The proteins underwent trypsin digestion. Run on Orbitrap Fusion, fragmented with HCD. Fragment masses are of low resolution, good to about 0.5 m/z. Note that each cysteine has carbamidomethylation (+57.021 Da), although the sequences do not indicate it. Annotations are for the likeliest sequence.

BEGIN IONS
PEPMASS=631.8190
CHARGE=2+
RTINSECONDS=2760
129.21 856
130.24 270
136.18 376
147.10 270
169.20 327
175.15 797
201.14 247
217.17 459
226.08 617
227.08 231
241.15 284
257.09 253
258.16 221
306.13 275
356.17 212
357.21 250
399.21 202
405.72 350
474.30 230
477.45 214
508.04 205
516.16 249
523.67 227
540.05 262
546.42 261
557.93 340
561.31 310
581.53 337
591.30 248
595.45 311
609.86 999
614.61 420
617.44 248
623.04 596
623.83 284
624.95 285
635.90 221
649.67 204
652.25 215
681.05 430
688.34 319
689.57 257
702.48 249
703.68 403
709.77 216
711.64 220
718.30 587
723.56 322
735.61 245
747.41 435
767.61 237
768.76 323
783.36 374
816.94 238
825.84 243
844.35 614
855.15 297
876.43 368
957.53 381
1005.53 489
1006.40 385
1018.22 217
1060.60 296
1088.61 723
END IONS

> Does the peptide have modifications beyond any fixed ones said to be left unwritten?
No reportable modification.

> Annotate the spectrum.
175.15 y(1); 306.13 y(2); 561.31 y(5); 747.41 y(6); 876.43 y(7); 1005.53 y(8); 581.53 y(9) 2+; 258.16 b(2); 516.16 b(4); 702.48 b(5); 844.35 b(7); 957.53 b(8); 1088.61 b(9); 241.15 b(2)-NH3; 1060.60 a(9); 623.04 precursor-H2O 2+; 1006.40 y(8) 13C

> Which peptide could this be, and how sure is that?
TREEWAALMR
Reliability: confident, 99%

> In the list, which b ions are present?
b2, b4, b5, b7, b8 and b9.